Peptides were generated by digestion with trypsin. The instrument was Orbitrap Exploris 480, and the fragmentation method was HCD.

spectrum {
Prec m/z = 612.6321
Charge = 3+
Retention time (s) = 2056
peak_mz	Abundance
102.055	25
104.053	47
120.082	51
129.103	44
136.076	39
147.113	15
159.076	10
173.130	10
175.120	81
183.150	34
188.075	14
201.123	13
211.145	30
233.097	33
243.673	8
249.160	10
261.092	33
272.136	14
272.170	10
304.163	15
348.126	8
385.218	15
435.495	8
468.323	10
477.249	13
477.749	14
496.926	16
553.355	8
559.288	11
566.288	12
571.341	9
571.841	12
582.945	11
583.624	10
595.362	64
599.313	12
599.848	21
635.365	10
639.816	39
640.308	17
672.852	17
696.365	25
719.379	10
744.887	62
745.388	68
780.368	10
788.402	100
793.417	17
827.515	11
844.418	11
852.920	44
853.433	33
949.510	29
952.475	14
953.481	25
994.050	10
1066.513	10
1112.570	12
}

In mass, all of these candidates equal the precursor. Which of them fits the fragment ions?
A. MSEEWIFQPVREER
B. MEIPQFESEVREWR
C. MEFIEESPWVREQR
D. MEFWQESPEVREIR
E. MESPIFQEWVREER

E

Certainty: 99%
Fragment annotation:
175.120 y1
304.163 y2
566.288 y8²⁺
639.816 y9²⁺
696.365 y10²⁺
744.887 y11²⁺
496.926 y11³⁺
788.402 y12²⁺
852.920 y13²⁺
261.092 b2
348.126 b3
844.418 y13-NH3²⁺
233.097 a2
183.150 int(PI-CO)
211.145 int(PI)
385.218 int(VRE)
102.055 imm(E)
104.053 imm(M)
120.082 imm(F)
745.388 y11²⁺+i